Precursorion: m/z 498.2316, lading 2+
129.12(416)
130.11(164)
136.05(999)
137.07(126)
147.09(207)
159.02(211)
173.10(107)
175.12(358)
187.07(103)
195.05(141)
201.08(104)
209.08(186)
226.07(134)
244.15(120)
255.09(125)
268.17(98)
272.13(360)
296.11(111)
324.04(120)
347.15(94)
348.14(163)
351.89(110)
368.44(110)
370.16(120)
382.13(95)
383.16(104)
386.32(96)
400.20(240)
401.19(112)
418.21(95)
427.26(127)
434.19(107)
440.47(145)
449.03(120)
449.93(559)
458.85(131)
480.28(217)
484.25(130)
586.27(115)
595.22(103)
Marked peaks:
147.09: y1+
244.15: y2+
187.07: b2+
129.12: y1-H2O+
226.07: y2-H2O+
370.16: y4-H3PO4+
427.26: y5-H3PO4+
484.25: y6-H3PO4+
268.17: b3-H2O+
159.02: a2+
386.32: a4+
Best hit: VSVQGGS[Phospho]GPK
How sure: almost certain, 98%
Modifications: phosphorylation on S7
Elemental formula: C38H67N12O17P
Precursor mass error: +0.2 ppm
Share of listed intensity explained: 24%
Organism: Mus musculus
Order taken from the database: V1-S2, V3-G8

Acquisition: Sampled organism(s): Mus musculus. Measurements were performed with Orbitrap Fusion Lumos as the instrument. Fragment m/z values are accurate only to about 0.5.